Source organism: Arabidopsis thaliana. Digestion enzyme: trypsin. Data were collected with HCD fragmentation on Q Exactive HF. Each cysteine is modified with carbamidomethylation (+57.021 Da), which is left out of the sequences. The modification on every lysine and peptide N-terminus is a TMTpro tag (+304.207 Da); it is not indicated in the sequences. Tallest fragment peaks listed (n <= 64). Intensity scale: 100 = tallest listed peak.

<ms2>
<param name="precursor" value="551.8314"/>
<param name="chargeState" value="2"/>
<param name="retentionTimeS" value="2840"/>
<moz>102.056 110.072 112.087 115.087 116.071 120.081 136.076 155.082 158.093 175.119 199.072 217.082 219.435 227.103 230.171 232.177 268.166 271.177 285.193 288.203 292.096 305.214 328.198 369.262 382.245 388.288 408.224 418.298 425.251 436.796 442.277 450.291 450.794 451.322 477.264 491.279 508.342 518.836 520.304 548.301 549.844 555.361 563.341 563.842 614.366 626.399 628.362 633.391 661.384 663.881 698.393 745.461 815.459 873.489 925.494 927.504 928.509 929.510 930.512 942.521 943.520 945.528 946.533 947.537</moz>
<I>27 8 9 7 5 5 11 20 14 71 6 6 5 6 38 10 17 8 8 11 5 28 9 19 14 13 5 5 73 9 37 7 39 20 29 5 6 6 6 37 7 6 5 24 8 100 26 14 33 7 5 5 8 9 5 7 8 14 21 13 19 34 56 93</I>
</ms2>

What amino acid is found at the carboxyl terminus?
R, arginine.

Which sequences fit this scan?
1. GDALPGLR	0.99

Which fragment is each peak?
112.087 [immonium R-NH3], 158.093 [y1-NH3], 175.119 [y1], 268.166 [int(LPG)], 271.177 [y2-NH3], 288.203 [y2], 305.214 [intact tag], 328.198 [y3-NH3], 425.251 [y4-NH3], 442.277 [y4], 477.264 [b2], 520.304 [a3], 548.301 [b3], 555.361 [y5], 626.399 [y6], 633.391 [a4], 661.384 [b4], 815.459 [b6]

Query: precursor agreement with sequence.
The error is +1.4 ppm relative to the theoretical m/z of 551.8306.

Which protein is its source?
24-methylenesterol C-methyltransferase 2 (SMT2, Q39227), residues 252 to 259 (shared; other genes: 2).

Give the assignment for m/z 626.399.
m/z 626.399 is labelled y6, which refers to the last 6 residues (ALPGLR), charge 1+.

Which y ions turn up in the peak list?
y1, y2, y4, y5 and y6.